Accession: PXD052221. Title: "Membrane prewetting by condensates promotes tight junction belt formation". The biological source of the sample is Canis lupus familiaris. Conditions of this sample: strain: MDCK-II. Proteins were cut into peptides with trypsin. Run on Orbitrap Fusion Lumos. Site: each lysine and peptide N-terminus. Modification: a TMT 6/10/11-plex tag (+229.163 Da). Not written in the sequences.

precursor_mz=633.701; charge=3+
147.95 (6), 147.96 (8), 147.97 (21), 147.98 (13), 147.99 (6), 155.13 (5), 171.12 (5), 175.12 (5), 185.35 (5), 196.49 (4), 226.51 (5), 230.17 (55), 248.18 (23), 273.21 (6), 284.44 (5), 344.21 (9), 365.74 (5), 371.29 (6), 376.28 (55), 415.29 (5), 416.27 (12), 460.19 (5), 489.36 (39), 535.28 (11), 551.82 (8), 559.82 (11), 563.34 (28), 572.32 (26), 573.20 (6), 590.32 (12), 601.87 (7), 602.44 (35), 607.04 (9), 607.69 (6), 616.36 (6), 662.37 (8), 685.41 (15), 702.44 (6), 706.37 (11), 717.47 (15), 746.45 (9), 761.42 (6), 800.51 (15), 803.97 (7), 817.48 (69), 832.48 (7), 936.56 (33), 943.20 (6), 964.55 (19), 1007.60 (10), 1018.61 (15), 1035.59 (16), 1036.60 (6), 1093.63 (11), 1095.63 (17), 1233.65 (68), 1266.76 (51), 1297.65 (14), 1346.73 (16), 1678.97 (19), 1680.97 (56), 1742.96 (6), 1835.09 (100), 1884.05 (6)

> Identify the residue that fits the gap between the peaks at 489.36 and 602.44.
Between the peaks lies a gap of 113.08, matching leucine or isoleucine (L/I), for which the residue mass is 113.08.

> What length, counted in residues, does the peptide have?
Length: 10 residues.

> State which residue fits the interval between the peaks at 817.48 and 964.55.
They sit 147.07 apart, and that matches phenylalanine (F) (residue mass 147.07).

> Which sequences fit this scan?
DKDFAM[Oxidation]DIIK
Assignment confidence: 99%
Alternative assignments: none close

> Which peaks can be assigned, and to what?
230.17 cleaved tag
376.28 y1
489.36 y2
602.44 y3
717.47 y4
800.51 y5-CH4SO
817.48 b3
936.56 a4
964.55 b4
1007.60 a5
1018.61 y7-CH4SO
1035.59 b5
1233.65 b7-CH4SO
1297.65 b7
1346.73 b8-CH4SO

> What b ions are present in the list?
b3, b4, b5 and b7.

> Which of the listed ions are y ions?
y1, y2, y3 and y4.

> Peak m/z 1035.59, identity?
The annotation at m/z 1035.59 is b5, which stands for the first 5 residues (DKDFA), charge 1+.